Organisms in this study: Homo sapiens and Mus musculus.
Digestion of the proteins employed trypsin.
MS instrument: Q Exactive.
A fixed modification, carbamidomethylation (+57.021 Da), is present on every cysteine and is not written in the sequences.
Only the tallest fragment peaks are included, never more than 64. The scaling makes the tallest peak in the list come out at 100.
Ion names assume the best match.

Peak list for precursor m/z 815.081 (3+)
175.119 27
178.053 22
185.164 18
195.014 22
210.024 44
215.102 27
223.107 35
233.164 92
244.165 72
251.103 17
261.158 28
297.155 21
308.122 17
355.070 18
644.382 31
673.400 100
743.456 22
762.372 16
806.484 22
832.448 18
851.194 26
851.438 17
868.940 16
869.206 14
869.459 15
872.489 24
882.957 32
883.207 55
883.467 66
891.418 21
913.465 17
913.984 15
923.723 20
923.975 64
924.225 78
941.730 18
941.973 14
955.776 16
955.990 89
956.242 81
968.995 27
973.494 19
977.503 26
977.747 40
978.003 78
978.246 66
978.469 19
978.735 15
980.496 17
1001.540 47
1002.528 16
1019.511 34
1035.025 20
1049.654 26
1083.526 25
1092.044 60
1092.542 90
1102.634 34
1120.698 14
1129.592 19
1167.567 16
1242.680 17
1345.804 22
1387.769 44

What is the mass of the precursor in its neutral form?
Multiplying (m/z − 1.00728) by 3 gives a neutral mass of 2442.221 Da.

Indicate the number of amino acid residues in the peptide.
19 residues in total.

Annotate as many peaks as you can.
y5 (644.382); y6 (743.456); y7 (872.489); y8 (1001.540); y9 (1129.592); y10 (1242.680); y14^2 (913.465); y15^2 (977.503); y16^2 (1035.025); y17^2 (1092.044); b2 (261.158); y15-NH3^2 (968.995); y17-NH3^2 (1083.526); b14-H2O^2 (891.418); a2 (233.164); y17^2 isotope (1092.542)

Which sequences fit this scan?
  FINDQYEKYLQEEVNINRK, 99%